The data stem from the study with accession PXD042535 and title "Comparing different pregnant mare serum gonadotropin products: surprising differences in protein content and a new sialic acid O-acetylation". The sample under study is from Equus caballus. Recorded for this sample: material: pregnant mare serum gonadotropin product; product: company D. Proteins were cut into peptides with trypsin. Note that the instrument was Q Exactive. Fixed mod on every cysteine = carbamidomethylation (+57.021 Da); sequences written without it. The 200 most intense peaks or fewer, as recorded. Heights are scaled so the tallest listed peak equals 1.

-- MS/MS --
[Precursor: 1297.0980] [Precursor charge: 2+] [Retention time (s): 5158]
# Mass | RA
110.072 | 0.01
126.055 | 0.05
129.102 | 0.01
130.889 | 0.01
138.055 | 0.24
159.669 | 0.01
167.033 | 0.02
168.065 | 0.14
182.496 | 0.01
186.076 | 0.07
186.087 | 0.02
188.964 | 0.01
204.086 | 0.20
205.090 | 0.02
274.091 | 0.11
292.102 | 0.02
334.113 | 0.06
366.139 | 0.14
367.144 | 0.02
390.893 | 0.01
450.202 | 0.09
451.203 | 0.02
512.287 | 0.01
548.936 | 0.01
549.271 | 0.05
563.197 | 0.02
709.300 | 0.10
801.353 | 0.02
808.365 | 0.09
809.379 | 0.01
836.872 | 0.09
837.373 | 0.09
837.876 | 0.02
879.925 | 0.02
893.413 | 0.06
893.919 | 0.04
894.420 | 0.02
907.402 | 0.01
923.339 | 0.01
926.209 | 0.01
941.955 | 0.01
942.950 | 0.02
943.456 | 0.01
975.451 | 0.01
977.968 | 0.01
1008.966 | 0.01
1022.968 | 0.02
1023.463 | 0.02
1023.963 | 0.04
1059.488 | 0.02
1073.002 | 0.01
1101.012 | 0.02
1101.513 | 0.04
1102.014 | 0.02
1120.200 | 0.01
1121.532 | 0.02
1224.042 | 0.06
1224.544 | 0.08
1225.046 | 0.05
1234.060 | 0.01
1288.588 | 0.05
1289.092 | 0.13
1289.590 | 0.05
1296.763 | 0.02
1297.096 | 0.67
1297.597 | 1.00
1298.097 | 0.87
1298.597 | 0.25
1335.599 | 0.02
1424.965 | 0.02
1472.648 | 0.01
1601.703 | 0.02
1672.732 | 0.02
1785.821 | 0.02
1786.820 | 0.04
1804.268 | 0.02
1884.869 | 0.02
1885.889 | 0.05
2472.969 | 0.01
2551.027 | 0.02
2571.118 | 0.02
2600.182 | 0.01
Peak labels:
* 110.072 = immonium H
* 129.102 = y1-H2O
* 186.087 = b2
* 450.202 = y4
* 451.203 = y4 isotope
* 549.271 = y5
* 709.300 = y6
* 801.353 = b13^2+
* 808.365 = y7
* 836.872 = b14^2+
* 837.373 = b14^2+ isotope
* 837.876 = b14^2+ 2nd isotope
* 893.413 = b15^2+
* 893.919 = b15^2+ isotope
* 894.420 = b15^2+ 2nd isotope
* 942.950 = b16^2+
* 943.456 = b16^2+ isotope
* 975.451 = y16^2+
* 1022.968 = b17^2+
* 1023.463 = b17^2+ isotope
* 1059.488 = b9
* 1101.012 = b19^2+
* 1101.513 = b19^2+ isotope
* 1102.014 = b19^2+ 2nd isotope
* 1121.532 = y10
* 1224.042 = b21^2+
* 1224.544 = b21^2+ isotope
* 1225.046 = b21^2+ 2nd isotope
* 1288.588 = precursor-NH3^2+
* 1289.092 = precursor-NH3^2+ isotope
* 1289.590 = precursor-NH3^2+ 2nd isotope
* 1297.096 = precursor^2+
* 1297.597 = precursor^2+ isotope
* 1298.097 = precursor^2+ 2nd isotope
* 1298.597 = precursor^2+ 3rd isotope
* 1335.599 = b11
* 1472.648 = b12
* 1601.703 = b13
* 1672.732 = b14
* 1785.821 = b15
* 1786.820 = b15 isotope
First choice: ANVTEEQMREFHEAIVCVGMDK
How sure: very high, 99%
Formula: C108H173N31O37S3
Share of listed intensity explained: 74%
Bond coverage: 13 of 21
Protein match: Lipocalin/cytosolic fatty-acid binding domain-containing protein (LOC100050100, A0A9L0RPN5)
Taxon: Equus caballus